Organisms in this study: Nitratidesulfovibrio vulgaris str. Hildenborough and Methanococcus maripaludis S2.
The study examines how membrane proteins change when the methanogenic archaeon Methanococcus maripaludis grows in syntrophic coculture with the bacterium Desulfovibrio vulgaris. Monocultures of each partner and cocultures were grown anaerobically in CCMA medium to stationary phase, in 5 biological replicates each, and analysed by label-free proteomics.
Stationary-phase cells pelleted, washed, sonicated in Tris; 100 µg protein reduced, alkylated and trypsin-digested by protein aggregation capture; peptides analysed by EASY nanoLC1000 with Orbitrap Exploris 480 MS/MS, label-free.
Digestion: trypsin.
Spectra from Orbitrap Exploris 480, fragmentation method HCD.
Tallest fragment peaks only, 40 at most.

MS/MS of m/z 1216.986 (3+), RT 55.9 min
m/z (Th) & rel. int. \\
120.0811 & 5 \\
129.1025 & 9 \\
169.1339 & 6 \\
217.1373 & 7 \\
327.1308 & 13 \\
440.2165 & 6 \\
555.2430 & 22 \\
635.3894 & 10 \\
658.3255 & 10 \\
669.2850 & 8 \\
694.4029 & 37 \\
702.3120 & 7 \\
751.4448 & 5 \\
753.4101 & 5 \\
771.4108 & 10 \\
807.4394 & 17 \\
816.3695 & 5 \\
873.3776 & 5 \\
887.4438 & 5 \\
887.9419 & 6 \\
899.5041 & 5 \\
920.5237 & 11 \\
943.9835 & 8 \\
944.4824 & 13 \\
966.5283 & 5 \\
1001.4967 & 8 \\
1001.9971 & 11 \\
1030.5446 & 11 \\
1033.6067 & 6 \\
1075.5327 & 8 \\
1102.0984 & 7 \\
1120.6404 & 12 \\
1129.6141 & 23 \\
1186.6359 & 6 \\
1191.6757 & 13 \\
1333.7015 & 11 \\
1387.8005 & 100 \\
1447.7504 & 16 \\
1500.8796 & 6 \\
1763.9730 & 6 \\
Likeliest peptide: MLGDQLLKMVGFNPDNIDFIPVASLLGDNVFKK, very strong
Modified residues: none; Chemical formula: C167H266N40O47S2; Intensity explained: 87%; Protein: Elongation factor 1-alpha (tuf, Q6LXI1); Species: Methanococcus maripaludis; Measured neutral mass: 3647.936 Da
Assigned peaks: 635.3894 y5, 807.4394 y7, 920.5237 y8, 1033.6067 y9, 1120.6404 y10, 1191.6757 y11, 1387.8005 y13, 694.4029 y13++, 1500.8796 y14, 658.3255 b6, 771.4108 b7, 899.5041 b8, 1030.5446 b9, 1129.6141 b10, 1186.6359 b11, 1333.7015 b12, 1447.7504 b13, 887.4438 b16++, 943.9835 b17++, 1001.4967 b18++, 129.1025 y1-H2O, 217.1373 a2, 327.1308 NPD internal, 440.2165 PDNI internal, 555.2430 PDNID internal, 702.3120 PDNIDF internal, 120.0811 imm F, 887.9419 b16++ M+1, 944.4824 b17++ M+1, 1001.9971 b18++ M+1